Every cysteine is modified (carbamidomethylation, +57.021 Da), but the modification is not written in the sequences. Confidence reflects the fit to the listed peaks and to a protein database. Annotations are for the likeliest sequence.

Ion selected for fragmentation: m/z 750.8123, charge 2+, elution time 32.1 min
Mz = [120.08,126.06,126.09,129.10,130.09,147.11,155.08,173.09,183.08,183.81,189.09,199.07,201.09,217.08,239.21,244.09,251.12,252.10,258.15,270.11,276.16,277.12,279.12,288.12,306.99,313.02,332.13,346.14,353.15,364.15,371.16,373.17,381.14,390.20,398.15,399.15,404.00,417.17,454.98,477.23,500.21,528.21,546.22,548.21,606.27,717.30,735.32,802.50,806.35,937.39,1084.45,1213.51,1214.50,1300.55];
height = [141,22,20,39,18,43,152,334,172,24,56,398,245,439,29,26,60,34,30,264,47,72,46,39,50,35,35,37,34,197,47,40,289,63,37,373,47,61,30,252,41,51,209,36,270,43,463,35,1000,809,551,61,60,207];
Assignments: 120.08 [immonium F], 129.10 [y1-H2O], 130.09 [y1-NH3], 147.11 [y1], 173.09 [a2], 183.08 [b2-H2O], 189.09 [internal SE-CO], 199.07 [internal SE-H2O], 201.09 [b2], 217.08 [internal SE], 244.09 [internal NE], 251.12 [internal FM-CO], 258.15 [y2-H2O], 270.11 [b3-H2O], 276.16 [y2], 277.12 [internal EF], 279.12 [internal FM], 288.12 [b3], 332.13 [internal MAE], 346.14 [internal SEF-H2O], 364.15 [internal SEF], 373.17 [y3-NH3], 390.20 [y3], 399.15 [b4-H2O], 417.17 [b4], 477.23 [y4], 546.22 [b5-H2O], 606.27 [y5], 717.30 [y6-H2O], 735.32 [y6], 806.35 [y7], 937.39 [y8], 1084.45 [y9], 1213.51 [y10], 1300.55 [y11]
Candidate sequences:
* EASEFMAEESNEK (almost certain, 99%)
Mods: none
Formula: C61H93N15O27S
Mass error: +1.0 ppm
Source protein: UDP-glucose:glycoprotein glucosyltransferase 2 (UGGT2, Q9NYU1)
Location: 51-63
Taxon: Homo sapiens
Precursor neutral mass: 1499.610 Da
Residues whose order the peaks leave open: E1-A2

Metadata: Sample organism: Homo sapiens. Method used for fragmentation: HCD.